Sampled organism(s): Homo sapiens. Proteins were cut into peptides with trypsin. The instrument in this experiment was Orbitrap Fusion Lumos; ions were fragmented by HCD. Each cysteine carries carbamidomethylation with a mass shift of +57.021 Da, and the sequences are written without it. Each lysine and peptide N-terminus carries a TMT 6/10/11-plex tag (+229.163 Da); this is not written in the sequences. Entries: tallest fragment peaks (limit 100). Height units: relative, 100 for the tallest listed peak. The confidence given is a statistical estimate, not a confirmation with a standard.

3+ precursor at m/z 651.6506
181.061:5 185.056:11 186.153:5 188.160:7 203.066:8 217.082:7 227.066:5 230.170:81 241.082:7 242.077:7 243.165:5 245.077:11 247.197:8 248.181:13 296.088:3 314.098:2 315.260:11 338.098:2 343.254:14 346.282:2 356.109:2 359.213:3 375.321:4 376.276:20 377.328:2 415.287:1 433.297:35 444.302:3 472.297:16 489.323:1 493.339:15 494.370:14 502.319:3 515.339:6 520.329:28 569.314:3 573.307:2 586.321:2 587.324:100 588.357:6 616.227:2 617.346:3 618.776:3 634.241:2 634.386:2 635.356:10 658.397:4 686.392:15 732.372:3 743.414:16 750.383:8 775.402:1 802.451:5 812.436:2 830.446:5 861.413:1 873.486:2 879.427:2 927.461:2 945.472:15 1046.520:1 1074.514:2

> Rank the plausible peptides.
{"IEDVGSDEEDDSGK": "very strong, 99%"}

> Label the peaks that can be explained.
internal SD-H2O = 185.06, internal SD = 203.07, internal ED-CO = 217.08, internal ED-H2O = 227.07, tag ion = 230.17, internal ED = 245.08, a1 = 315.26, b1 = 343.25, y1 = 376.28, y2-H2O = 415.29, y2 = 433.30, a2 = 444.30, b2 = 472.30, y3-H2O = 502.32, y3 = 520.33, b3-H2O = 569.31, b3 = 587.32, y4-H2O = 617.35, y4 = 635.36, a4 = 658.40, b4 = 686.39, y5-H2O = 732.37, b5 = 743.41, y5 = 750.38, a6 = 802.45, b6-H2O = 812.44, b6 = 830.45, y6-H2O = 861.41, y6 = 879.43, b7-H2O = 927.46, b7 = 945.47, a8 = 1046.52, b8 = 1074.51

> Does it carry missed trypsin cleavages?
None present.